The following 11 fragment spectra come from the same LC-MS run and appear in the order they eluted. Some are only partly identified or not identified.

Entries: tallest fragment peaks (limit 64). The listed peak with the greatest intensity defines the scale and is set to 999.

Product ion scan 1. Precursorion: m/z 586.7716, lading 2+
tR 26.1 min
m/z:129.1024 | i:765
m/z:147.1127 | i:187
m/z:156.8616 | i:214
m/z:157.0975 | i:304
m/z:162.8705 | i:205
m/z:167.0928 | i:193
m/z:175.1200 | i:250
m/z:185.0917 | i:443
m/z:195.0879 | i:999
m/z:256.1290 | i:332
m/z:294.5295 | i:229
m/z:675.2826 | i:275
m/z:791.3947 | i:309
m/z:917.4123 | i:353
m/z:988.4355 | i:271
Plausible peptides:
* SPALEN[Deamidated]C[Carbamidomethyl]PQR 65%
* SPALENC[Carbamidomethyl]PQ[Deamidated]R 15%
Same sequence; the site is what is uncertain.
Explained peaks under the best match: 157.0975 a(2); 175.1200 y(1); 185.0917 b(2); 256.1290 b(3); 675.2826 y(5); 917.4123 y(7); 988.4355 y(8)

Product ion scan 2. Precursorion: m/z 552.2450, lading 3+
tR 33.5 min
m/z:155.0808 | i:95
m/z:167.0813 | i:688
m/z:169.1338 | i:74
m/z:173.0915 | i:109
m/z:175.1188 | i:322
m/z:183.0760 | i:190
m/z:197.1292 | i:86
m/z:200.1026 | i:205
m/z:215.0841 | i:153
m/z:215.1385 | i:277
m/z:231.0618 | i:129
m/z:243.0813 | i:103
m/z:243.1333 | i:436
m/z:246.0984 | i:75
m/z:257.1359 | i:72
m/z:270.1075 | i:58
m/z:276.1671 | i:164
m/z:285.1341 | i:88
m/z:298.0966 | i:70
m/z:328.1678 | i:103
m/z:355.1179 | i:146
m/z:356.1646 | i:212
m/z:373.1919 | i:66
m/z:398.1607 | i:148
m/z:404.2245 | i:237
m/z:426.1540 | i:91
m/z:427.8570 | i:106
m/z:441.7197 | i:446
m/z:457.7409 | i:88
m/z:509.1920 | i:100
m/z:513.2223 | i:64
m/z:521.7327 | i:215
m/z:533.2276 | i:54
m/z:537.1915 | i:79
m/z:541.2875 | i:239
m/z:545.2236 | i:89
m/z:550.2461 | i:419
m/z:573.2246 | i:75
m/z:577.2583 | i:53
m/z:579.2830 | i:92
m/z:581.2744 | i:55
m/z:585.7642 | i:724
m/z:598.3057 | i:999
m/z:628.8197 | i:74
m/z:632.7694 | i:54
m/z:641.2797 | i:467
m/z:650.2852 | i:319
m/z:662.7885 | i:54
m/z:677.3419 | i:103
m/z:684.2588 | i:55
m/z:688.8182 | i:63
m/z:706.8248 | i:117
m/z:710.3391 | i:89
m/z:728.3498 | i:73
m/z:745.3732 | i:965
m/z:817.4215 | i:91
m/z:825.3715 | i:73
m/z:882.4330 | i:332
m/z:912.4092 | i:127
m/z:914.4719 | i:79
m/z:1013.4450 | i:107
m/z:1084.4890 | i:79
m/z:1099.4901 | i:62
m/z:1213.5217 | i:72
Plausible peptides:
* [Glu->pyro-Glu]-EMLEAGC[Carbamidomethyl]HFGHQTR 75%
Explained peaks: 175.1188 y(1); 215.0841 a(2); 215.1385 int(LE-CO); 243.0813 b(2); 243.1333 int(LE); 276.1671 y(2); 285.1341 int(HF); 298.0966 int(C[Carbamidomethyl]H); 328.1678 a(3); 355.1179 int(GC[Carbamidomethyl]H); 356.1646 b(3); 373.1919 y(6)(2+); 404.2245 y(3); 426.1540 int(AGC[Carbamidomethyl]H); 441.7197 y(7)(2+); 513.2223 y(8)-NH3(2+); 521.7327 y(8)(2+); 541.2875 y(4); 550.2461 y(9)(2+); 581.2744 y(5)-NH3; 585.7642 y(10)(2+); 598.3057 y(5); 641.2797 y(11)-H2O(2+); 650.2852 y(11)(2+); 706.8248 y(12)(2+); 728.3498 y(6)-NH3; 745.3732 y(6); 882.4330 y(7); 1099.4901 y(9)

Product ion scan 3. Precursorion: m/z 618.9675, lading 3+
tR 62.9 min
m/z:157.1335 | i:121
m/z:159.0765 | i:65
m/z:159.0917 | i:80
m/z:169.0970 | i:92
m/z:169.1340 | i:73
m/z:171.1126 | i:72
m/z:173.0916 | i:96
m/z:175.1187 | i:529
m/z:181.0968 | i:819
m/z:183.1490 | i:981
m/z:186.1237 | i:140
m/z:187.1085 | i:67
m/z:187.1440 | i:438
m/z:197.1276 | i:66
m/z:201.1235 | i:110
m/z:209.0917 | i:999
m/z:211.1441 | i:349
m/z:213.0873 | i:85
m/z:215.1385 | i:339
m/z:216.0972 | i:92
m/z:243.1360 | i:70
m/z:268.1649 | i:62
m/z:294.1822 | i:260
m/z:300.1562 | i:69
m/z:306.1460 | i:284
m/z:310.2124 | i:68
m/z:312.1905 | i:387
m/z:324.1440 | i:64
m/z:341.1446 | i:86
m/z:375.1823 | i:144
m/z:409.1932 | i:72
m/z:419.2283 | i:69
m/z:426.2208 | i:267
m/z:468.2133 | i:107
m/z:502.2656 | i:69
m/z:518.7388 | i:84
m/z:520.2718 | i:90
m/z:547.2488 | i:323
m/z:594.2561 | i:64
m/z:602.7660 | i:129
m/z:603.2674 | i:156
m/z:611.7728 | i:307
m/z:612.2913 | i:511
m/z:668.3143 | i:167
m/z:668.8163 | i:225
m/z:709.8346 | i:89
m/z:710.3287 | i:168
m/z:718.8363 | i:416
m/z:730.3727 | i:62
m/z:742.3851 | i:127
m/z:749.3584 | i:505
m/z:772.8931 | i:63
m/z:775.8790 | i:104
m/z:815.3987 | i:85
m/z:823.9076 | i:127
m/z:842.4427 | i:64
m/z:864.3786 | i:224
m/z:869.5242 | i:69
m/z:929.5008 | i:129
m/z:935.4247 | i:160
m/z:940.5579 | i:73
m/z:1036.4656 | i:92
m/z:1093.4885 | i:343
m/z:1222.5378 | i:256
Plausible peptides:
* [Glu->pyro-Glu]-EPPLTLEGTADHWNHR 75%
Explained peaks: 159.0765 int(GT); 159.0917 W immonium; 173.0916 int(TA); 175.1187 y(1); 181.0968 a(2); 183.1490 int(PL-CO); 187.1440 int(LT-CO); 197.1276 int(LT-H2O); 209.0917 b(2); 211.1441 int(PL); 215.1385 int(LT); 243.1360 int(LE); 294.1822 int(PLT-H2O); 300.1562 int(LEG); 306.1460 b(3); 312.1905 int(PLT); 324.1440 int(HW); 375.1823 y(5)(2+); 409.1932 y(3)-NH3; 419.2283 b(4); 426.2208 y(3); 468.2133 y(7)(2+); 502.2656 b(5)-H2O; 518.7388 y(8)(2+); 520.2718 b(5); 547.2488 y(9)(2+); 602.7660 y(10)-H2O(2+); 603.2674 y(10)-H2O(2+) M+1; 611.7728 y(10)(2+); 612.2913 y(4); 668.3143 y(11)(2+); 668.8163 y(11)(2+) M+1; 709.8346 y(12)-H2O(2+); 710.3287 y(12)-NH3(2+); 718.8363 y(12)(2+); 749.3584 y(5); 815.3987 y(14)-NH3(2+); 823.9076 y(14)(2+); 864.3786 y(6); 935.4247 y(7); 1036.4656 y(8); 1093.4885 y(9); 1222.5378 y(10)

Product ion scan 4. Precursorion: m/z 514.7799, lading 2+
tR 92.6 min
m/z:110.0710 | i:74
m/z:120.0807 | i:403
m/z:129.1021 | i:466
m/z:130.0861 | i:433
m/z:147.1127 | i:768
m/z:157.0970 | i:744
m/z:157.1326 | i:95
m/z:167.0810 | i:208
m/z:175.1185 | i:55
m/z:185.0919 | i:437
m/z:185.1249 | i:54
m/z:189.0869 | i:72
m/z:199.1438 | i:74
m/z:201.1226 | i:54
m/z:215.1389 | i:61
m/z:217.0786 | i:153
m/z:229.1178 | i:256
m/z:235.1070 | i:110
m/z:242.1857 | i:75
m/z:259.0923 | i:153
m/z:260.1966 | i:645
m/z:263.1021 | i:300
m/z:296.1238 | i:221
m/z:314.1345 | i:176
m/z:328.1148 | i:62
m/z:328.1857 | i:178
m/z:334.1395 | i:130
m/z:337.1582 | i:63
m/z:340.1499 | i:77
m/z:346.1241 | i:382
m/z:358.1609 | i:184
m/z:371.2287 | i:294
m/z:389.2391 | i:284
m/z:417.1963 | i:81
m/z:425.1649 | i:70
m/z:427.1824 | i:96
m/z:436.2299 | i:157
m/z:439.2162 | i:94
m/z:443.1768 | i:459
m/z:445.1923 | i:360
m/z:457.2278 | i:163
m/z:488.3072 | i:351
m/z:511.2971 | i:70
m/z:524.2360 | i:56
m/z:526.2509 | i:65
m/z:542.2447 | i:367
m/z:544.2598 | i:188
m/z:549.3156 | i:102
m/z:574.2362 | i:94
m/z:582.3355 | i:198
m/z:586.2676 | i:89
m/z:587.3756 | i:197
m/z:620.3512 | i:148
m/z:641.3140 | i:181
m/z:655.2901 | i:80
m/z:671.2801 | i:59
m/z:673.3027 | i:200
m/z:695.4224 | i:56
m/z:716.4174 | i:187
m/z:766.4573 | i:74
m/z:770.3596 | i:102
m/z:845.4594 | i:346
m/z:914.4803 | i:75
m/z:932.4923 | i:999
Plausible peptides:
* FDAIAAGHVK 99%
PTMs: none; Matched intensity: 23%
Explained peaks: 110.0710 H immonium; 120.0807 F immonium; 129.1021 y(1)-H2O; 130.0861 y(1)-NH3; 147.1127 y(1); 235.1070 a(2); 263.1021 b(2); 334.1395 b(3); 511.2971 y(5); 582.3355 y(6); 695.4224 y(7); 766.4573 y(8)

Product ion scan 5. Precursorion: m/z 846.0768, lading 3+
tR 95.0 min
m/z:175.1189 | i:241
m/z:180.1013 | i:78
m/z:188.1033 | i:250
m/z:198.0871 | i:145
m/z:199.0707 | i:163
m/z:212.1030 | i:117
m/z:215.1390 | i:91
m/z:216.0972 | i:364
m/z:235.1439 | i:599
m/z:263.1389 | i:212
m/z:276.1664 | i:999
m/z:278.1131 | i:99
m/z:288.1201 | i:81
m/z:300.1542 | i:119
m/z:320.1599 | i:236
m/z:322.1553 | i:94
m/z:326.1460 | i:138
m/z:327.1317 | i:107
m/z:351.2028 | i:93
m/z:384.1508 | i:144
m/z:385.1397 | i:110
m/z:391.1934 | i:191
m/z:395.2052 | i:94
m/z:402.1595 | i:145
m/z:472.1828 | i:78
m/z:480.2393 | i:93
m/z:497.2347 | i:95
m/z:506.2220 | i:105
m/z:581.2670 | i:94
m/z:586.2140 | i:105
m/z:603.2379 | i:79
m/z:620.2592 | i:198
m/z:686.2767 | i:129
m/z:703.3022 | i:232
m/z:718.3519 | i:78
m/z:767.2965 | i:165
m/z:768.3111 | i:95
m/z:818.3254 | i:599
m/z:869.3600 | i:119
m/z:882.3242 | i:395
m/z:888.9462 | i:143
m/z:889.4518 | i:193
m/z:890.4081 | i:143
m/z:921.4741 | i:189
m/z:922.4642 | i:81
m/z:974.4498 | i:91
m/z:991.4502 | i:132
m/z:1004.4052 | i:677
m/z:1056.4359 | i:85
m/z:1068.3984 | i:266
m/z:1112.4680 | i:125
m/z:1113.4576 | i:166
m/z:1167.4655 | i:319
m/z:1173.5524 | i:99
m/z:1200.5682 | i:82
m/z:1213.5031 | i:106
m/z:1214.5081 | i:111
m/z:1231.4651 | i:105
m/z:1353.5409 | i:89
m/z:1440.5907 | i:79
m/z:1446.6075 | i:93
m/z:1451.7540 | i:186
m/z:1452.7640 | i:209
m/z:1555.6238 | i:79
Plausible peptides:
* YVGYYNPNNPTFK[Carbamidomethyl]GGDIVEGFK 35%
Explained peaks: 235.1439 a(2); 263.1389 b(2); 320.1599 b(3); 351.2028 y(3); 888.9462 y(16)(2+); 889.4518 y(16)(2+) M+1; 921.4741 y(9); 1451.7540 y(13); 1452.7640 y(13) M+1

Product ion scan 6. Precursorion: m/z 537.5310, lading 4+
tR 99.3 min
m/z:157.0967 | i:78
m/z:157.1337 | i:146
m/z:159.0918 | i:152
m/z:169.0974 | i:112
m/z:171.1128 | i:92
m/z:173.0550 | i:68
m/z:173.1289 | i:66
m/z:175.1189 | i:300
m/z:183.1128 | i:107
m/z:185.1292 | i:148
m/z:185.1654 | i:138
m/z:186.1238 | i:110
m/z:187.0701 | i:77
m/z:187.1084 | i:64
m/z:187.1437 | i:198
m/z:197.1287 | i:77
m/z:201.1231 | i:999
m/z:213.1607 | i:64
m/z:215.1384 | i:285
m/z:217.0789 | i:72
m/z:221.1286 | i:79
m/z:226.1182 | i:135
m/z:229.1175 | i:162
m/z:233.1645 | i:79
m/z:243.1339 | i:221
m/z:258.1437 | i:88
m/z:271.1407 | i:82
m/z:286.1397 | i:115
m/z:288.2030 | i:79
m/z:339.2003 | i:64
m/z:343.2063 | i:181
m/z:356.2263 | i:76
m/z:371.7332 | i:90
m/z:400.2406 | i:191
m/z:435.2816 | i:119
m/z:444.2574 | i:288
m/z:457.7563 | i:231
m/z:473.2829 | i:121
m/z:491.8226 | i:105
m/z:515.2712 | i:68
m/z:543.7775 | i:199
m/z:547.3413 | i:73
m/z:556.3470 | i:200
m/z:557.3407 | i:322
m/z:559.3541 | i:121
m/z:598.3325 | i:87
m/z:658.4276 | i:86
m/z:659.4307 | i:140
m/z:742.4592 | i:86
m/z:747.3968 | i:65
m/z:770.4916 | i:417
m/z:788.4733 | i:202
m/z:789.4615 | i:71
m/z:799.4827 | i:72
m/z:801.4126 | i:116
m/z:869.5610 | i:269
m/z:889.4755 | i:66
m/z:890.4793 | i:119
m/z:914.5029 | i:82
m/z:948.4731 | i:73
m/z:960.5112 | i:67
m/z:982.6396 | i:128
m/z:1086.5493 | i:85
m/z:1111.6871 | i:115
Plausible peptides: no reliable match

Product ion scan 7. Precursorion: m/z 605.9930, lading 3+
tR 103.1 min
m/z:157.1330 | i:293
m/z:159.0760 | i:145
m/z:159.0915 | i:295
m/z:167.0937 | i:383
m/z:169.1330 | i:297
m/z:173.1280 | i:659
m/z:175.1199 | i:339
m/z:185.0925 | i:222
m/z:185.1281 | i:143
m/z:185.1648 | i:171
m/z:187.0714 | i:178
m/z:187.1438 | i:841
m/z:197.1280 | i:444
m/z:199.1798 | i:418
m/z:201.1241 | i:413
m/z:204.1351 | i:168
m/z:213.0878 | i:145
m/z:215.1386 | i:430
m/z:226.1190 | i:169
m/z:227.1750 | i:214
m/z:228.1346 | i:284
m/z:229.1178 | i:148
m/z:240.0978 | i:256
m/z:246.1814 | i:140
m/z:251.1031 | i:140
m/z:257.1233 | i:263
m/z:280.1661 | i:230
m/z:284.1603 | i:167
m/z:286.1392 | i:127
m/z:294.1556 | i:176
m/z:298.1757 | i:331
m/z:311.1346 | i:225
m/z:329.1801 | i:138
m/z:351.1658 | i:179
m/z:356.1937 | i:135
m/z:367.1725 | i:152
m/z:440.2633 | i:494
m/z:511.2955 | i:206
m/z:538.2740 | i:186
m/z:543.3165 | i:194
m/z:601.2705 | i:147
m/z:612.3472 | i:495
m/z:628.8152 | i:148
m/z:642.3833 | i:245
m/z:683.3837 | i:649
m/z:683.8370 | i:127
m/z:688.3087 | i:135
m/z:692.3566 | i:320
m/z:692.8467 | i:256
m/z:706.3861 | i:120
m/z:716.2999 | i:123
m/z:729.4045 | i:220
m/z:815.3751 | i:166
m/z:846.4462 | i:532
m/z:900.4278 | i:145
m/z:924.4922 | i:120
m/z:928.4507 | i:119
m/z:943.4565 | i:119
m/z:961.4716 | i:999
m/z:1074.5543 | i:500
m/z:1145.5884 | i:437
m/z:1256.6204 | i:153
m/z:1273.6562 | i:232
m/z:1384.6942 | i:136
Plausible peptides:
* ITTVQQAIDYATAHVK[Carbamidomethyl] 40%
* ITTVQQAIDYATAH[Carbamidomethyl]VK 30%
Same sequence; the site is what is uncertain.
Explained peaks under the best match: 157.1330 int(AI-CO); 173.1280 int(TV-CO); 185.1281 int(AI); 187.1438 a(2); 197.1280 b(2)-H2O; 201.1241 int(TV); 204.1351 y(1); 215.1386 b(2); 228.1346 int(VQ); 229.1178 int(ID); 257.1233 int(QQ); 298.1757 b(3)-H2O; 329.1801 int(TVQ); 356.1937 int(VQQ); 440.2633 y(3); 511.2955 y(4); 543.3165 b(5); 612.3472 y(5); 628.8152 y(11)-NH3(2+); 683.3837 y(6); 692.3566 y(12)-H2O(2+); 692.8467 y(12)-NH3(2+); 846.4462 y(7); 943.4565 y(8)-H2O; 961.4716 y(8); 1074.5543 y(9); 1145.5884 y(10); 1256.6204 y(11)-NH3; 1273.6562 y(11); 1384.6942 y(12)-NH3

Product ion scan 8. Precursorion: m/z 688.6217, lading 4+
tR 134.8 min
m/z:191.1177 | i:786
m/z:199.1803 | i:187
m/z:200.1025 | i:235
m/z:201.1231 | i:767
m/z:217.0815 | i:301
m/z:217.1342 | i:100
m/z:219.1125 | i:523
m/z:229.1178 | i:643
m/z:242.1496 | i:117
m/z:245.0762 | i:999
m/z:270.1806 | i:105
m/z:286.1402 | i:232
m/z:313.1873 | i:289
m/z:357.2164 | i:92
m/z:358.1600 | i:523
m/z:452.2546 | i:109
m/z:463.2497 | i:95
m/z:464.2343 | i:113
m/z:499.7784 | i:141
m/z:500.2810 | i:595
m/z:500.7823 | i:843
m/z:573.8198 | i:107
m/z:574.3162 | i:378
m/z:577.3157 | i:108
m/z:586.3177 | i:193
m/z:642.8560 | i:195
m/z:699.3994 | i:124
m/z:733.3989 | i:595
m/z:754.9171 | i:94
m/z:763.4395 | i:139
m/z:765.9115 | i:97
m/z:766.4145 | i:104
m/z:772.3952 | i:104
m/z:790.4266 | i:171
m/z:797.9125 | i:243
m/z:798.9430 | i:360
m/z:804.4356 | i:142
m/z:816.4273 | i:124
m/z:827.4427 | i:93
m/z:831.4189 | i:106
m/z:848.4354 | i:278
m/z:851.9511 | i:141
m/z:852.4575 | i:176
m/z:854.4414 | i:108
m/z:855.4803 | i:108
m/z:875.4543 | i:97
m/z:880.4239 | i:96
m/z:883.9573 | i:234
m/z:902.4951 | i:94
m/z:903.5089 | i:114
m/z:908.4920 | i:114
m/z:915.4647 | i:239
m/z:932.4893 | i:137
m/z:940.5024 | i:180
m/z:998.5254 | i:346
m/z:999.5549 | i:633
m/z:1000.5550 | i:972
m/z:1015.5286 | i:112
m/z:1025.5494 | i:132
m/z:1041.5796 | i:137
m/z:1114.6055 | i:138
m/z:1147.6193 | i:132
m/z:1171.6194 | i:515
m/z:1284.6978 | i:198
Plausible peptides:
* AFVN[Deamidated]GIVGLLATGGSTNHTLHLIAM[Oxidation]AR 90%
PTMs: deamidation on N4 and oxidation on M25; Matched intensity: 26%
Explained peaks: 191.1177 a(2); 219.1125 b(2); 270.1806 int(GIV); 286.1402 int(N[Deamidated]GI); 464.2343 y(4); 577.3157 y(5); 765.9115 y(15)-CH4SO(2+); 766.4145 y(15)-CH4SO(2+) M+1; 797.9125 y(15)(2+); 827.4427 y(7); 848.4354 y(16)(2+); 851.9511 y(17)-CH4SO(2+); 852.4575 y(17)-CH4SO(2+) M+1; 875.4543 y(17)-NH3(2+); 883.9573 y(17)(2+); 908.4920 y(18)-CH4SO(2+); 940.5024 y(18)(2+); 1025.5494 y(20)(2+); 1041.5796 y(9); 1171.6194 b(24)-NH3(2+)

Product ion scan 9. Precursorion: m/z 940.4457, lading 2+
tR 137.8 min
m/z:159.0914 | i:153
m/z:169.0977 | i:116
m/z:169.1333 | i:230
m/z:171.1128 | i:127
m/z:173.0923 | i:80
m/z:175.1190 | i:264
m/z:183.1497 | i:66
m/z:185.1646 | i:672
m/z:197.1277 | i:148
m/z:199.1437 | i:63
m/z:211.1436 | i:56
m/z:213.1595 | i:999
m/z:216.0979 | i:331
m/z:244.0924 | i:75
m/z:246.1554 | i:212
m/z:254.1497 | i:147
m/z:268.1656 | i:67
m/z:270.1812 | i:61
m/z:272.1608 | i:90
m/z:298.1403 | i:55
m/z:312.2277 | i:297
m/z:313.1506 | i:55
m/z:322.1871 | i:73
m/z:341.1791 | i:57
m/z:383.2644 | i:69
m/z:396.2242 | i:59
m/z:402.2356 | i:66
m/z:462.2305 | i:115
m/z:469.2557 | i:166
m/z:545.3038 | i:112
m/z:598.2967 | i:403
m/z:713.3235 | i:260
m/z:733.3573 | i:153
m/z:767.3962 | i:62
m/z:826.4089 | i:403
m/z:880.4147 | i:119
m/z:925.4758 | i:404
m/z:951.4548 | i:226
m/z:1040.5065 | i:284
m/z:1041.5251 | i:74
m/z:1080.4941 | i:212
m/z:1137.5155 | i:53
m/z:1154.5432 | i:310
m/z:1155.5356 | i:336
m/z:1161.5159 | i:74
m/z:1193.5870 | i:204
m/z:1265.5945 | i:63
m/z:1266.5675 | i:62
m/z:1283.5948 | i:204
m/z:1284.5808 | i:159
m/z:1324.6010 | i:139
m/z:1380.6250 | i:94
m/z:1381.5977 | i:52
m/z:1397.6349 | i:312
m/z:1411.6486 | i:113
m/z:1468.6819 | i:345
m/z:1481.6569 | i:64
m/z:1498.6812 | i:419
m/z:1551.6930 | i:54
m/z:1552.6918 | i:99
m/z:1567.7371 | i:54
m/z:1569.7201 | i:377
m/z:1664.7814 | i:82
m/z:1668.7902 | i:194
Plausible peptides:
* TNPVGSMLEAFGVDTDAR 99%
PTMs: none; Matched intensity: 24%
Explained peaks: 175.1190 y(1); 216.0979 b(2); 246.1554 y(2); 254.1497 int(PVG); 313.1506 b(3); 341.1791 int(PVGS); 462.2305 y(4); 733.3573 y(7); 880.4147 y(8); 951.4548 y(9); 1080.4941 y(10); 1193.5870 y(11); 1324.6010 y(12); 1411.6486 y(13); 1468.6819 y(14); 1567.7371 y(15); 1664.7814 y(16)

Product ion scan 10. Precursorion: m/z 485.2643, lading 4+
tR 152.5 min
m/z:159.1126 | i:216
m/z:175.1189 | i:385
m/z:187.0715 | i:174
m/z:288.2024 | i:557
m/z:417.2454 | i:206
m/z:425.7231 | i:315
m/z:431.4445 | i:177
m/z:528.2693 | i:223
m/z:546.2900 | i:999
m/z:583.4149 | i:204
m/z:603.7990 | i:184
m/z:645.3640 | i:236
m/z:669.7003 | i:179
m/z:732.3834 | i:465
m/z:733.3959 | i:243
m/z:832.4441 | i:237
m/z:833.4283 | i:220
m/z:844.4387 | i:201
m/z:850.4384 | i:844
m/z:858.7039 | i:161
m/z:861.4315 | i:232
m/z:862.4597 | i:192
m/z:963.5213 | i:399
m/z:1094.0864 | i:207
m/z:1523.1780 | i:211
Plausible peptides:
* QLHTALADILESVEELR via the M+1 peak 99%
PTMs: none; Matched intensity: 66%
Explained peaks: 175.1189 y(1); 187.0715 int(AD); 288.2024 y(2); 417.2454 y(3); 425.7231 b(8)(2+); 528.2693 y(4)-H2O; 546.2900 y(4); 645.3640 y(5); 732.3834 y(6); 850.4384 b(8); 861.4315 y(7); 963.5213 b(9)

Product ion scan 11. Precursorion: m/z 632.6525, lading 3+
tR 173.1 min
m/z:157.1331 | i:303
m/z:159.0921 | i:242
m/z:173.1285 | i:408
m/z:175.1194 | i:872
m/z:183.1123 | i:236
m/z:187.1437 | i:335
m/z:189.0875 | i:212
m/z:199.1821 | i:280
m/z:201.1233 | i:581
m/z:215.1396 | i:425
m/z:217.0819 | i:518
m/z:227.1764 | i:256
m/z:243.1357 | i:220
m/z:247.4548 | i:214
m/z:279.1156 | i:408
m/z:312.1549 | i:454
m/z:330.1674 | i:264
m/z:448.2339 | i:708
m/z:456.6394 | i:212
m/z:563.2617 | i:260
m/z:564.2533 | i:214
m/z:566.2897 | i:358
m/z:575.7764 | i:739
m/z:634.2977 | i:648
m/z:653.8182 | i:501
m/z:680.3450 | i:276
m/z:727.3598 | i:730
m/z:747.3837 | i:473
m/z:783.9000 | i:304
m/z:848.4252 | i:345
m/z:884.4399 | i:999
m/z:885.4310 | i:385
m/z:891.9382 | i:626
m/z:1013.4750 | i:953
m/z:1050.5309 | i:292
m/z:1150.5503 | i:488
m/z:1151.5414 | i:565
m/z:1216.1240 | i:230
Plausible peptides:
* ISEIFGVHEHIADIC[Carbamidomethyl]R 99%
PTMs: carbamidomethylation on C15; Matched intensity: 75%
Explained peaks: 173.1285 a(2); 175.1194 y(1); 183.1123 b(2)-H2O; 189.0875 int(SE-CO); 201.1233 b(2); 215.1396 int(EI-CO); 217.0819 int(SE); 243.1357 int(EI); 312.1549 b(3)-H2O; 330.1674 b(3); 448.2339 y(3); 563.2617 y(4); 566.2897 b(10)-H2O(2+); 575.7764 y(9)(2+); 634.2977 y(5); 653.8182 y(11)(2+); 727.3598 y(12)(2+); 747.3837 y(6); 783.9000 y(13)(2+); 848.4252 y(14)(2+); 884.4399 y(7); 891.9382 y(15)(2+); 1013.4750 y(8); 1150.5503 y(9)

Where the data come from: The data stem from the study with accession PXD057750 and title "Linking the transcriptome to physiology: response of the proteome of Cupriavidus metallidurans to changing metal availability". Taxon: Cupriavidus metallidurans CH34. Sample details: medium: Tris-buffered mineral salt medium with sodium gluconate. Enzyme: trypsin. Precursors were fragmented using HCD; instrument: Orbitrap Exploris 480.